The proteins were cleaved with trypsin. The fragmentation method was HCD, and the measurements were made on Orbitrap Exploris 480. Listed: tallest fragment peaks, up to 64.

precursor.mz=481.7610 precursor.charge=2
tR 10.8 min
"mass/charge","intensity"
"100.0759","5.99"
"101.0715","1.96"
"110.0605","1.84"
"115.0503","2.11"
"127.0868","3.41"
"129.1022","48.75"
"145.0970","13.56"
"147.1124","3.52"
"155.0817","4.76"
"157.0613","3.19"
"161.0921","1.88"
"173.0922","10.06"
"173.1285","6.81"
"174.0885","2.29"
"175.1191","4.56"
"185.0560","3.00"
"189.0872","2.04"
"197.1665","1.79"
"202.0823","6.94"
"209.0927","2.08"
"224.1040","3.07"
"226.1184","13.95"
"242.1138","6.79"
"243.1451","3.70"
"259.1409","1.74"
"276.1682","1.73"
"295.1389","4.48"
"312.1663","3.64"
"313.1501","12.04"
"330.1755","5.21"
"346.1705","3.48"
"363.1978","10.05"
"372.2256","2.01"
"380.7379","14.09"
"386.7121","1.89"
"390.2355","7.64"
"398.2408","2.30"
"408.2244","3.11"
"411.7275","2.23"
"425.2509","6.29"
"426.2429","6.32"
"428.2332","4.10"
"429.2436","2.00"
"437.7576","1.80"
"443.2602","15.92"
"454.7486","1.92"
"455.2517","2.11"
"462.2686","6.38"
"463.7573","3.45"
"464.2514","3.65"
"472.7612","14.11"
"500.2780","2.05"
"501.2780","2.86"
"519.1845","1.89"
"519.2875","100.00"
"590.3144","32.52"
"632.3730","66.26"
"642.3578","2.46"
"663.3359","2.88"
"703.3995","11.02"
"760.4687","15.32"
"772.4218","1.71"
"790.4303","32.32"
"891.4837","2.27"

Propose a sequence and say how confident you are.
ATSLAEGSVK
How sure: 0.99

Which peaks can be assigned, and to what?
147.1124: y1 | 390.2355: y4 | 590.3144: y6 | 703.3995: y7 | 790.4303: y8 | 891.4837: y9 | 173.0922: b2 | 129.1022: y1-H2O | 372.2256: y4-H2O | 772.4218: y8-H2O | 386.7121: y8-H2O++ | 155.0817: b2-H2O | 242.1138: b3-H2O | 145.0970: a2 | 472.7612: parent-H2O++ | 161.0921: int. TS-CO | 189.0872: int. TS